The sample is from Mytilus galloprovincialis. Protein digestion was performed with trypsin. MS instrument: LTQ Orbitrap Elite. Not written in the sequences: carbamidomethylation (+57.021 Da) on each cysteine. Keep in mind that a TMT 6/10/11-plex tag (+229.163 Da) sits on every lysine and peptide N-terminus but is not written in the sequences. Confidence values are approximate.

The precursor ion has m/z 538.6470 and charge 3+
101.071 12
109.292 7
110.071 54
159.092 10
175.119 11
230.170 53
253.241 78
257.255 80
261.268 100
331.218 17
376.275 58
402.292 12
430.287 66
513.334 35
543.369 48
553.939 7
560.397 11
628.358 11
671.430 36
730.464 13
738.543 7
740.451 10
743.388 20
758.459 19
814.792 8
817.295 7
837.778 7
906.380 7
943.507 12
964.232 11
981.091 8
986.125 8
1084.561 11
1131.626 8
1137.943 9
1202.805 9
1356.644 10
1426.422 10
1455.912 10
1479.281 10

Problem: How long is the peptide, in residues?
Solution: Length: 10 residues.

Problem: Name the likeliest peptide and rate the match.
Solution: TVLQSLDDHK 99%

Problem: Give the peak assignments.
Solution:
b2	430.287
y1	376.275
imm H	110.071
tag ion	230.170
b3	543.369
b4	671.430
y2	513.334
y4	743.388
b5	758.459
b1	331.218
a5	730.464
a2	402.292
imm Q	101.071
y6	943.507
b8-NH3	1084.561
y3	628.358
b5-H2O	740.451

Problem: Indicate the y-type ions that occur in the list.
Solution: y1, y2, y3, y4 and y6.

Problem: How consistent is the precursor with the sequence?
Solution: The error is +0.1 ppm relative to the theoretical m/z of 538.6469.

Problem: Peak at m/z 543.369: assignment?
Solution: m/z 543.369: b3, the first 3 residues (TVL), charge 1+.

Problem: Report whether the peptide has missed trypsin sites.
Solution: It has none.